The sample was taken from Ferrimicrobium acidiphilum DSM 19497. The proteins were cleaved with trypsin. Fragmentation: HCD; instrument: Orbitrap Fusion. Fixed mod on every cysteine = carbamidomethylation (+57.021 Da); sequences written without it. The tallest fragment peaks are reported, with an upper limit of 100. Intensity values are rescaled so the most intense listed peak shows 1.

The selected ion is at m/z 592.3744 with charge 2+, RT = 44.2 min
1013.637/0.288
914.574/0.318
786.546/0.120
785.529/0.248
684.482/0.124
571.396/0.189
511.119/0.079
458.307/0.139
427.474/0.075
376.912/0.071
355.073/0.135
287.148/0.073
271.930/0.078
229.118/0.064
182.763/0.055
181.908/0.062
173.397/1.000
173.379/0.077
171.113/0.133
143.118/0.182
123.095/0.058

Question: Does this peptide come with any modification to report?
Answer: No modifications to list.

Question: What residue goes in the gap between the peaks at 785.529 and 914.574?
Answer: Taking the difference yields 129.045, in agreement with glutamate (E), residue mass 129.043.

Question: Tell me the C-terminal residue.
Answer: Arginine, written R.

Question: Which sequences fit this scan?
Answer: AVVETLLAVLR, very high, 99%

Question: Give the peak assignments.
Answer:
914.57  y8
1013.64  y9
785.53  y7
571.40  y5
143.12  a2
458.31  y4
171.11  b2
684.48  y6
229.12  internal VE

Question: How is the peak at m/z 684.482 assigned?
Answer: The ion observed at m/z 684.482 is y6. It represents the last 6 residues (LLAVLR), charge 1+.